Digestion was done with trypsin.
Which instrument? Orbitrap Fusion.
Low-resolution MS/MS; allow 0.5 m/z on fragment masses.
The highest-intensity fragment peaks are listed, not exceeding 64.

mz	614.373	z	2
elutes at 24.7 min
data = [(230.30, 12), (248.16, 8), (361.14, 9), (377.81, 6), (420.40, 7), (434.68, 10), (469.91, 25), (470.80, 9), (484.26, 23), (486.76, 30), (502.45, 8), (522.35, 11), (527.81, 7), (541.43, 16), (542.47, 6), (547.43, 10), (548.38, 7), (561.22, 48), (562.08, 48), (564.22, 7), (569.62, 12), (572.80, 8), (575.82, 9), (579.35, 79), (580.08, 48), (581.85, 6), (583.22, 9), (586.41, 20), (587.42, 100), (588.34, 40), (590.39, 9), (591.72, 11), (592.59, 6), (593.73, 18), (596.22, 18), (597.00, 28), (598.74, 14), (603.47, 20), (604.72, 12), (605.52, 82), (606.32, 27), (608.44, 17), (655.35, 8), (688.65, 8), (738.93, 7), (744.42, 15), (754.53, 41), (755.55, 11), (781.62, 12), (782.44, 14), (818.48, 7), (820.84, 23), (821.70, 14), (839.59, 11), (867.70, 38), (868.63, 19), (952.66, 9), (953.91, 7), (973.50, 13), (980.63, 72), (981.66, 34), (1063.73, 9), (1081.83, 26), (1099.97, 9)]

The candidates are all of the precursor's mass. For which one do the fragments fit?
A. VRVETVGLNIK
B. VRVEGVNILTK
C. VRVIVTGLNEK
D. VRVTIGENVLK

Choice B (VRVEGVNILTK). Looking at matched b and y ions, we get 5 for A, 13 for B, 4 for C and 6 for D.

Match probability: 99%
Peaks accounted for:
230.30 → y2-H2O
248.16 → y2
361.14 → y3
377.81 → b7^2+
484.26 → b4
486.76 → y9^2+
541.43 → b5
542.47 → b5 isotope
605.52 → precursor-H2O^2+
744.42 → y7
754.53 → b7
755.55 → b7 isotope
867.70 → b8
868.63 → b8 isotope
980.63 → b9
981.66 → b9 isotope
1063.73 → b10-H2O
1081.83 → b10